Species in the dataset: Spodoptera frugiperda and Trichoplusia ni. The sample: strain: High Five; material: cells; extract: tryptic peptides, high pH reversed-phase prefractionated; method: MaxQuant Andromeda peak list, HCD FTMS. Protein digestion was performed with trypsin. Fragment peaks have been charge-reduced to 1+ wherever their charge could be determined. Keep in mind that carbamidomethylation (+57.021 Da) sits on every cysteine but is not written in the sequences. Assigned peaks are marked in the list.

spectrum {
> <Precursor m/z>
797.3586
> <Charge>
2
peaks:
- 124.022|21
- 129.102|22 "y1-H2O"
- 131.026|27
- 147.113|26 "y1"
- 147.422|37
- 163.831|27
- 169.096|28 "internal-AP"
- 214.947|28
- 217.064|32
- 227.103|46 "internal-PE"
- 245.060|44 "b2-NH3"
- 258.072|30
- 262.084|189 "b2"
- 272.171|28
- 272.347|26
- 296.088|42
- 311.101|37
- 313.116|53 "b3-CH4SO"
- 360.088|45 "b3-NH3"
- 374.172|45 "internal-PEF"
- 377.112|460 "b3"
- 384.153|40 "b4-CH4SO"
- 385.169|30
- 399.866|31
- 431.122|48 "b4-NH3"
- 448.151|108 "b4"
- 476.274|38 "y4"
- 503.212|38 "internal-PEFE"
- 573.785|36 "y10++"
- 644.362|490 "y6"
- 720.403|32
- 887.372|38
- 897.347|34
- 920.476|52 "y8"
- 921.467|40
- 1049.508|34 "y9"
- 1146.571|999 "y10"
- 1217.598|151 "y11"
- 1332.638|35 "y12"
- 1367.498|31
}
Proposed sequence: M(+15.99)NDAPEFEPASELK
Posterior probability: 99%
Modifications: oxidation on M1; Calculated monoisotopic mass: 1592.7028 Da; Explained intensity: 84%; Observed mass: 1592.703 Da